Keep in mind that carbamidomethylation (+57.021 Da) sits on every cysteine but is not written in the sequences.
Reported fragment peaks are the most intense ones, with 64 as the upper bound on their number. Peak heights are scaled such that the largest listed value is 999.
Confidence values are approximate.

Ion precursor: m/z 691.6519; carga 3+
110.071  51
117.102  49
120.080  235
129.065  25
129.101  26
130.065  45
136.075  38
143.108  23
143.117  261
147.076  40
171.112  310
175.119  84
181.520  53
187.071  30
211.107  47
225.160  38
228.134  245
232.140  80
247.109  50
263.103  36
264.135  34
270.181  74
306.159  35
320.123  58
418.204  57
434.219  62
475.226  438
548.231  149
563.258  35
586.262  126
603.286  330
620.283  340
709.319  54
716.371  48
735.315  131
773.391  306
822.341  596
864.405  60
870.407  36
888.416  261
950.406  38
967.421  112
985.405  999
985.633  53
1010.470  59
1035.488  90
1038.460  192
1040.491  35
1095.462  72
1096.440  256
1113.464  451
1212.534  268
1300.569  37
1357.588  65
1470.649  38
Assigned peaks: 110.071 (immonium H), 120.080 (immonium F), 147.076 (a2), 175.119 (y1), 232.140 (y2), 320.123 (FDG internal), 418.204 (y4), 475.226 (y5), 563.258 (b6-H2O), 586.262 (y6-NH3), 603.286 (y6), 620.283 (b7-H2O), 709.319 (b8), 716.371 (y7), 773.391 (y8), 870.407 (y9-H2O), 888.416 (y9), 967.421 (b12), 1010.470 (a13), 1035.488 (y10), 1038.460 (b13), 1300.569 (b15), 1357.588 (b16), 1470.649 (b17)
Candidate: SSPTHAGASGGGAFDGLQGGEGR, probability 99%
Precursor error: +1.5 ppm
Intensity explained: 41%
Protein: Arginyl-tRNA synthetase (TGME49_270690, S8GIW4)
Likely also present: AVVQYSDGEQMR, 2+, precursor 691.82. Ions: 171.112 (b2), 270.181 (b3), 306.159 (y2), 434.219 (y3), 822.341 (y7), 985.405 (y8), 1113.464 (y9), 1212.534 (y10)

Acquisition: The sample was sourced from Toxoplasma gondii ME49. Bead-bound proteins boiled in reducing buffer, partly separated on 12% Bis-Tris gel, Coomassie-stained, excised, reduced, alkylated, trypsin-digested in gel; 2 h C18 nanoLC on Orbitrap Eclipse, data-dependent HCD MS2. Experimental condition: strain: ME49; extract: in-gel tryptic digest. Enzymatic digestion was performed using trypsin. The mass spectrometer was Orbitrap Eclipse.